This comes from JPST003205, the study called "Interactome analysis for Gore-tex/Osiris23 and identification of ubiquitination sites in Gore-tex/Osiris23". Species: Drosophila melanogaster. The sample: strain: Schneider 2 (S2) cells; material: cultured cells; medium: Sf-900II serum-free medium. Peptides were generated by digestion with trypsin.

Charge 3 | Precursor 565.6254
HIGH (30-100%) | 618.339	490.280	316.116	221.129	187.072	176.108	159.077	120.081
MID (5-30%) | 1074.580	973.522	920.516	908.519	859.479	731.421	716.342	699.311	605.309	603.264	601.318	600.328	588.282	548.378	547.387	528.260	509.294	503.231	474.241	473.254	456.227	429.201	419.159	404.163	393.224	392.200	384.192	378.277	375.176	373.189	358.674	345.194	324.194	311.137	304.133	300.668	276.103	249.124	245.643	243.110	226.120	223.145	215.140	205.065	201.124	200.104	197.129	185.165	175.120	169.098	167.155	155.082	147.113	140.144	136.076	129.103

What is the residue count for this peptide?
15 residues.

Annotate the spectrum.
120.081 -> imm(F), 175.120 -> y1, 221.129 -> a2, 226.120 -> internal-PGA, 245.643 -> y4²⁺, 249.124 -> b2, 373.189 -> internal-PGAF, 393.224 -> y3, 456.227 -> b5-H2O, 473.254 -> y4-NH3, 474.241 -> b5, 490.280 -> y4, 588.282 -> internal-PGAFTN, 601.318 -> y5-NH3, 618.339 -> y5, 731.421 -> y6, 859.479 -> y7, 973.522 -> y8, 1074.580 -> y9

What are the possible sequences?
{"FTPGAFTNQIQPAFR": 0.99}

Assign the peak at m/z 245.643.
The peak at m/z 245.643 is assigned to y4²⁺, which represents the last 4 residues (PAFR), charge 2+.